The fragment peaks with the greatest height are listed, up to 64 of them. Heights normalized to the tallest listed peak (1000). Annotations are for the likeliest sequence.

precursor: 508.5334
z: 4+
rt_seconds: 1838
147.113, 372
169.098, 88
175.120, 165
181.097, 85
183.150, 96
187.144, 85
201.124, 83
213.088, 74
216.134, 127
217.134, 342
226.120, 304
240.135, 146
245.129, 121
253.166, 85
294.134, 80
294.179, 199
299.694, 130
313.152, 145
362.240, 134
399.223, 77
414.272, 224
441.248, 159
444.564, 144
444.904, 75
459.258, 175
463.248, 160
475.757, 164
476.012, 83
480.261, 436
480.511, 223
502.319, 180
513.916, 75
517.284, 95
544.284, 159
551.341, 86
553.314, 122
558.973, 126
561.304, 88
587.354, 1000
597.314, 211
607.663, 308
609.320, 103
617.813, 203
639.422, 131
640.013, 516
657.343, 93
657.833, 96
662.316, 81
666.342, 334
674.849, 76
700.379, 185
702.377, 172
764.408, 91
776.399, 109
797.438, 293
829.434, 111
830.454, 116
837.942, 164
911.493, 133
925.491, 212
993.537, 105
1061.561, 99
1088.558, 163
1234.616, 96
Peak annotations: y(1) = 147.113, y(3) = 362.240, y(5) = 587.354, y(5)^2 = 294.179, y(6) = 702.377, y(8) = 993.537, y(9)^2 = 561.304, y(15)^3 = 607.663, y(16)^3 = 640.013, y(16)^4 = 480.261, a(2) = 183.150, int. PQS = 313.152, int. PQSK = 441.248, y(16)^4+i = 480.511
Putative peptide: IPFIRPADQYKDPQSKK
Estimated confidence: 0.99
Mods: none; Formula: C93H147N25O26; Monoisotopic mass: 2030.0949 Da; Bond coverage: 8 of 16; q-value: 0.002; Protein match: Unconventional myosin-VI (MYO6, Q9UM54); Location: 1182-1198; Taxon: Homo sapiens; Residues the ladder does not order: F3-D8, Y10-K11, P13-Q14, S15-K16

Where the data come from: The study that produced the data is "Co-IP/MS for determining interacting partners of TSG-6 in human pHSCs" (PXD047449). The origin of the sample is Homo sapiens. Sample details: material: primary hepatic stellate cells; treatment: vehicle (PBS); time: 1 h; extract: anti-His tag co-immunoprecipitation. The peptides result from digestion with trypsin. MS2 spectra: HCD, acquired on Orbitrap Fusion.